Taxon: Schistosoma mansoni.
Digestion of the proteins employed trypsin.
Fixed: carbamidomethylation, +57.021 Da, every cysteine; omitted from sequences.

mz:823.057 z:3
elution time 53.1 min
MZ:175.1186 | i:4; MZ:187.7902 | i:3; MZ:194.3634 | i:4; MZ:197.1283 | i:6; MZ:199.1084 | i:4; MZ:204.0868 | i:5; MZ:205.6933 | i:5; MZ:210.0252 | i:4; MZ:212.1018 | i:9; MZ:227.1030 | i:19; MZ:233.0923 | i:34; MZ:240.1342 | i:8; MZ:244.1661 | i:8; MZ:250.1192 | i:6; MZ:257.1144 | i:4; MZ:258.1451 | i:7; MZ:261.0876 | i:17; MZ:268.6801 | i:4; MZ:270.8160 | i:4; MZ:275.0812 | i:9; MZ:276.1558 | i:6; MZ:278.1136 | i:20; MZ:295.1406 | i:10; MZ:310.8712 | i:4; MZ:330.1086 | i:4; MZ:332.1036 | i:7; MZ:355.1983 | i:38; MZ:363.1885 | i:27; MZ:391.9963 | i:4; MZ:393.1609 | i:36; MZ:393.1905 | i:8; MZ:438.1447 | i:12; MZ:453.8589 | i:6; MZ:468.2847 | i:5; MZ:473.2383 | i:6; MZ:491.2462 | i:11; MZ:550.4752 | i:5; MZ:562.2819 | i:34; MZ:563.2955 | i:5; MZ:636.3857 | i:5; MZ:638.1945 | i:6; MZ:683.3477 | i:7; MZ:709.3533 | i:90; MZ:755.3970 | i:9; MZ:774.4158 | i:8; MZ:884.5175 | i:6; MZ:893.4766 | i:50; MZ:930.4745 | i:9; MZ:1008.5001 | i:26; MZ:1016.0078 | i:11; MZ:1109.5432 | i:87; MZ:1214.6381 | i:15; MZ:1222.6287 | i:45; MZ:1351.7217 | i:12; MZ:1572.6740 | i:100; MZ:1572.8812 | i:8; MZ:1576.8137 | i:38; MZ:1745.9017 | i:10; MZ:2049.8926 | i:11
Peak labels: 276.1558 is y2, 363.1885 is y3, 491.2462 is y4, 562.2819 is y5, 709.3533 is y6, 893.4766 is y8, 1008.5001 is y9, 1109.5432 is y10, 1222.6287 is y11, 1576.8137 is y14, 278.1136 is b2, 438.1447 is b3, 258.1451 is y2-H2O, 473.2383 is y4-H2O, 261.0876 is b2-NH3, 250.1192 is a2, 199.1084 is int(PE-CO), 212.1018 is int(GGP), 227.1030 is int(PE), 275.0812 is int(NC), 332.1036 is int(NCG), 355.1983 is int(PEK), 468.2847 is int(PEKL)
Sequence: YNCGNGGPAPEKLTDAIFAQSEK
Assignment confidence: 0.99
Elemental formula: C106H163N29O37S
Monoisotopic mass: 2466.1485 Da
Explained intensity: 59%
Measured neutral mass: 2466.149 Da
Order taken from the database: Y1-N2, G4-A9, P10-K12, A16-I17, E22-K23